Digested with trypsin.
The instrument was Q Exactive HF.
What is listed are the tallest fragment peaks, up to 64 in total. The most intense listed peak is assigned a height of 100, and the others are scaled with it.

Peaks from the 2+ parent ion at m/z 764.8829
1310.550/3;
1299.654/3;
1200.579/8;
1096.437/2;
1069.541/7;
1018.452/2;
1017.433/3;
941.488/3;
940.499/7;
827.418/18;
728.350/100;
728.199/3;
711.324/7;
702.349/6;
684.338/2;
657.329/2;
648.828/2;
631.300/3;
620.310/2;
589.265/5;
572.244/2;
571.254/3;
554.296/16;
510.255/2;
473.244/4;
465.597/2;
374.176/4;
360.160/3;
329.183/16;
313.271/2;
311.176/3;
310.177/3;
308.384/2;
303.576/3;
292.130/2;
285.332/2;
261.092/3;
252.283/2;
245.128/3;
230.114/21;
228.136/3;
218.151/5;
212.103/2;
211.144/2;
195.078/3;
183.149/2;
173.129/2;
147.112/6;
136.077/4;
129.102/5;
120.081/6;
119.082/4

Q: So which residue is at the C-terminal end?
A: Arginine, symbol R.

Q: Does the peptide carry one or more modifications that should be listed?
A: Yes, list propionamide on C12.

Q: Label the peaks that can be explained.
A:
| m/z | ion |
|---|---|
| 212.10 | b2-H2O |
| 228.14 | int. QV |
| 230.11 | b2 |
| 261.09 | int. ME |
| 311.18 | b3-H2O |
| 329.18 | b3 |
| 360.16 | int. VME |
| 374.18 | int. MEL |
| 473.24 | int. VMEL |
| 571.25 | b5-H2O |
| 572.24 | b5-NH3 |
| 589.27 | b5 |
| 631.30 | y5 |
| 684.34 | b6-H2O |
| 702.35 | b6 |
| 711.32 | y6-NH3 |
| 728.35 | y6 |
| 827.42 | y7 |
| 940.50 | y8 |
| 1069.54 | y9 |
| 1200.58 | y10 |
| 1299.65 | y11 |

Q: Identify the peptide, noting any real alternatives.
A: TQVMELVPPANC(pam)R (prob. 99%)